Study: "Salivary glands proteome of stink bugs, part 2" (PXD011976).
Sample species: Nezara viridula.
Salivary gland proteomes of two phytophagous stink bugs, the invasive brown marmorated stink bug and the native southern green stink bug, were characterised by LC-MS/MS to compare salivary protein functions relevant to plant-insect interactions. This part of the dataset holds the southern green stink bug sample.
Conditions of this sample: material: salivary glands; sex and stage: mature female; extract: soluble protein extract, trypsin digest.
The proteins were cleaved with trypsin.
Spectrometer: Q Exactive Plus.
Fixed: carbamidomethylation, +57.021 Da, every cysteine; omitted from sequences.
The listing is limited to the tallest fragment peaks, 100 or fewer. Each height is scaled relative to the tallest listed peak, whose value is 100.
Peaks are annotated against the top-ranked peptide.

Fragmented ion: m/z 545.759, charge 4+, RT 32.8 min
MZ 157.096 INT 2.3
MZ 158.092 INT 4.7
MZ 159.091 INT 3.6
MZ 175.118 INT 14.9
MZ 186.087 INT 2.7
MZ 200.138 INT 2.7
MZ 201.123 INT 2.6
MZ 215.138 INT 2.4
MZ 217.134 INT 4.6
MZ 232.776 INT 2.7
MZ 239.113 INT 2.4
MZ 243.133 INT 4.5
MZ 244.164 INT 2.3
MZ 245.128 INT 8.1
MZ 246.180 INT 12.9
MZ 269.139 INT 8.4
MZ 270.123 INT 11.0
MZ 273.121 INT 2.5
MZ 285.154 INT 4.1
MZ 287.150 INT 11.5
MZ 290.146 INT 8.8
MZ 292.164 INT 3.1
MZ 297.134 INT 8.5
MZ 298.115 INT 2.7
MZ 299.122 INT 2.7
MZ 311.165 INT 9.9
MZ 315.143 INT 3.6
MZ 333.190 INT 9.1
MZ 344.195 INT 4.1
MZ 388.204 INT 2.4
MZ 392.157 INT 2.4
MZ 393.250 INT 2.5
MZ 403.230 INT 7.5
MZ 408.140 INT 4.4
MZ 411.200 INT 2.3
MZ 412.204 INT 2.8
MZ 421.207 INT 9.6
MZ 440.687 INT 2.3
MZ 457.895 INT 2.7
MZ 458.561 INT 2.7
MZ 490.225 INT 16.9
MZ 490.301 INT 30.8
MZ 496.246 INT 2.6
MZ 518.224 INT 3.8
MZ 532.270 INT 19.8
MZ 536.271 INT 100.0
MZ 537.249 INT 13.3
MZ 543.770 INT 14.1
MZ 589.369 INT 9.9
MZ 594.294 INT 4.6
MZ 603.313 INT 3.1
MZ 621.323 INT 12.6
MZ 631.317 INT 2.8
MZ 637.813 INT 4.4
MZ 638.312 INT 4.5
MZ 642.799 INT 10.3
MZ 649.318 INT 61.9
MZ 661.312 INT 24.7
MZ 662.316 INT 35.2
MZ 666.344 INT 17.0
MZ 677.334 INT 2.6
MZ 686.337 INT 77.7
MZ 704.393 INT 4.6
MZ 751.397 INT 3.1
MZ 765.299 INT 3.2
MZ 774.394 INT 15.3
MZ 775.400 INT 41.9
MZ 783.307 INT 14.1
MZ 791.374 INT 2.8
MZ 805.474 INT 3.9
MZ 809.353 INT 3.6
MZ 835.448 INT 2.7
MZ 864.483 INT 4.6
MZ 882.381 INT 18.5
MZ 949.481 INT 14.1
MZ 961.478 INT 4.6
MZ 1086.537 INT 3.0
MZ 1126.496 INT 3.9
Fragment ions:
246.180 y2
393.250 y3
490.301 y4
589.369 y5
704.393 y6
949.481 y8
1086.537 y9
543.770 y9^2
594.294 y10^2
637.813 y11^2
686.337 y12^2
457.895 y12^3
292.164 b2
421.207 b3
649.318 b5
809.353 b6
677.334 y12-18^2
518.224 b4-18
621.323 a5
344.195 int VPF
408.140 int YED
638.312 y11^2 13C
First choice: KYEDICPSTHNMDVPFVK - 99%
Chemical formula: C96H146N24O30S2 | Theoretical neutral mass: 2179.0078 Da | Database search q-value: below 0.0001 | Taxon: Nezara viridula | Measured neutral mass: 2179.007 Da | Stretches of unproven order: K1-Y2, D4-I5, N11-M12, V17-K18
Further peaks fit a co-eluting peptide: QWLEEIDR (2+, m/z 544.77): y1 175.118, y2 290.146, b2 315.143, y3 403.230, y4 532.270, y5 661.312, y6 774.394